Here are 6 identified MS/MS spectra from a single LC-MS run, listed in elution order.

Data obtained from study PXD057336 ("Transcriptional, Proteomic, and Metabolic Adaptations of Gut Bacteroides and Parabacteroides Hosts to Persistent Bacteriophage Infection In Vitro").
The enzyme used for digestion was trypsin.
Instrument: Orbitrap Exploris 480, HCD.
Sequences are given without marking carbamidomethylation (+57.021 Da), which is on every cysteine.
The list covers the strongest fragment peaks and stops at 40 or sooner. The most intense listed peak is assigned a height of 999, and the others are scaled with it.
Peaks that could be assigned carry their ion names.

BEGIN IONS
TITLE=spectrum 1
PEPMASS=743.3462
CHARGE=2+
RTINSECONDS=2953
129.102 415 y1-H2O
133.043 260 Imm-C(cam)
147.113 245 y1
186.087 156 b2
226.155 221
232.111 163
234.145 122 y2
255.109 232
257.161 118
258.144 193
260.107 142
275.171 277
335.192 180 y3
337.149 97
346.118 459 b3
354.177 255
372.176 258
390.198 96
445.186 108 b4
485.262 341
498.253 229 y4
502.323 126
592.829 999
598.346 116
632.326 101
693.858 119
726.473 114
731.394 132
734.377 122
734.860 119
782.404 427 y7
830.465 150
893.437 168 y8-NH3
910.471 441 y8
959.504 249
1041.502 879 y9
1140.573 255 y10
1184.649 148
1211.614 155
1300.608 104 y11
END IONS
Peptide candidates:
1. ANCVMQGNIYTSK (near certain, 99%)
Calculated monoisotopic mass: 1484.6752 Da
Likely co-fragmented peptide: VSDPKEVVELDQK (2+), giving y2 = 275.171, y3 = 390.198, y5 = 632.326, y6 = 731.394, y7 = 830.465, y8 = 959.504, y10 = 1184.649, b11 = 1211.614

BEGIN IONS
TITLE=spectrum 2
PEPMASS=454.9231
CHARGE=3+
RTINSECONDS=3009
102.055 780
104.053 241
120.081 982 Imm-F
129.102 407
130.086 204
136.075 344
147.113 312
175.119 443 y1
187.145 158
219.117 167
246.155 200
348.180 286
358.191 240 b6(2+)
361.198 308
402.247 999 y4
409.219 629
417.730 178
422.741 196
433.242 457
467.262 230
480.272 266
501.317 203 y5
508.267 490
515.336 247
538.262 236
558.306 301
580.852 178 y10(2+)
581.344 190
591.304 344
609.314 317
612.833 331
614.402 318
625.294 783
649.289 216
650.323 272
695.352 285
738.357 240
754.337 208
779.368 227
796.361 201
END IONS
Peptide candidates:
1. SDKRIDFVGGIR (very likely, 90%)
Calculated monoisotopic mass: 1361.7415 Da
Likely co-fragmented peptide: RFGFTESEYAR (3+), giving y2 = 246.155, b3 = 361.198, y3 = 409.219, b4 = 508.267, y4 = 538.262, b5 = 609.314, y5 = 625.294, b6 = 738.357, y6 = 754.337

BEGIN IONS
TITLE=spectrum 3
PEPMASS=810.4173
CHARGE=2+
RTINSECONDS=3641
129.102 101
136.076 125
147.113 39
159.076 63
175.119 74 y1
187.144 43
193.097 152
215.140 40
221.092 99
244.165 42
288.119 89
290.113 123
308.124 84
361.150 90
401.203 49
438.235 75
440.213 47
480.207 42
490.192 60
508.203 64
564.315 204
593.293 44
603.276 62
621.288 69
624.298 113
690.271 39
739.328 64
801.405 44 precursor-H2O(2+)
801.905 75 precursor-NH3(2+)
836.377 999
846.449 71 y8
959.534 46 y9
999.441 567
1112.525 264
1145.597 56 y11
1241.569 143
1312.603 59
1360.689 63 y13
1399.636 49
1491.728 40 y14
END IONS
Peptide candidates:
1. KMNTGEIAEGAMVLR (very likely, 90%)
Calculated monoisotopic mass: 1618.8171 Da
Likely co-fragmented peptide: GYSAELYPDGEAGYK (2+), giving y1 = 147.113, b2 = 221.092, b3 = 308.124, y4 = 438.235, b5 = 508.203, b6 = 621.288, y6 = 624.298, y7 = 739.328, y8 = 836.377, y9 = 999.441, y10 = 1112.525, y11 = 1241.569, y12 = 1312.603, y13 = 1399.636

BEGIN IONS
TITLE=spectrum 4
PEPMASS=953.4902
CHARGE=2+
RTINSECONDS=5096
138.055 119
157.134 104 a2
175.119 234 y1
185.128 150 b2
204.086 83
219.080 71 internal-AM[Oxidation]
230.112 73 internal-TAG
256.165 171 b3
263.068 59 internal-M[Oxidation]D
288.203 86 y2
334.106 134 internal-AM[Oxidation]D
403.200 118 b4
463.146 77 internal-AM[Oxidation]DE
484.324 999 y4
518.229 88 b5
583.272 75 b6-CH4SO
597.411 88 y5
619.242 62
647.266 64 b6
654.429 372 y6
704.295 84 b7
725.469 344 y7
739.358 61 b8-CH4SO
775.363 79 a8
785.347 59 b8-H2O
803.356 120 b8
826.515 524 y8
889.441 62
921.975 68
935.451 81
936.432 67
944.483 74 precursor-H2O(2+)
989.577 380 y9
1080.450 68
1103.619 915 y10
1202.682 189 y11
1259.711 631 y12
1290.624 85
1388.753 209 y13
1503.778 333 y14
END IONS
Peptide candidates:
1. ALAM[Oxidation]DEGVNYTAGLPVIR (near certain, 99%)
Calculated monoisotopic mass: 1904.9666 Da

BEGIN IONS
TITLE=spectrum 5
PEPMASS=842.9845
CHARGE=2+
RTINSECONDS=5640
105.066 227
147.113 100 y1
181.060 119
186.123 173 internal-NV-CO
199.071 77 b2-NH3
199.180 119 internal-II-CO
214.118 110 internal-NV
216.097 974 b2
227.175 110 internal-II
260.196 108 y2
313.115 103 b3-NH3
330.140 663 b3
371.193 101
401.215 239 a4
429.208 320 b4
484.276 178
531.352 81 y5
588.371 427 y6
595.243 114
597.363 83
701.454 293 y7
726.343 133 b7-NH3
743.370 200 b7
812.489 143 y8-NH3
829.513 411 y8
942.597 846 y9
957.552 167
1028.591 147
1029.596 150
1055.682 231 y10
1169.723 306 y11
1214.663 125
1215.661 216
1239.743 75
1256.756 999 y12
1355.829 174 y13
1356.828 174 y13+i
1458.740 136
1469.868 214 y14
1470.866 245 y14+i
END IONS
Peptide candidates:
1. SQNVSNIIQLGGTILK (near certain, 99%)
Calculated monoisotopic mass: 1683.9519 Da

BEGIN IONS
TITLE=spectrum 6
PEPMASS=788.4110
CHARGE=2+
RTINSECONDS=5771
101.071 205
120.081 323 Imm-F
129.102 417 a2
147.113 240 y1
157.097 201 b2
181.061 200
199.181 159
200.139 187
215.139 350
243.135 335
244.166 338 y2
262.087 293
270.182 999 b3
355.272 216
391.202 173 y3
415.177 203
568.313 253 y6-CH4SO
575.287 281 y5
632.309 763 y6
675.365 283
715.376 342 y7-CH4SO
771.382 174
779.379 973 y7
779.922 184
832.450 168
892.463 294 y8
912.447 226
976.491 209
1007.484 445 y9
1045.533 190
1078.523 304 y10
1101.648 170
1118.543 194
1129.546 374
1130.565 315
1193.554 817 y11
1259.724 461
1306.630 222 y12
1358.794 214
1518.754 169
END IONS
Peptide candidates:
1. VGLLDADIFGPSM[Oxidation]PK (near certain, 99%)
Calculated monoisotopic mass: 1574.8014 Da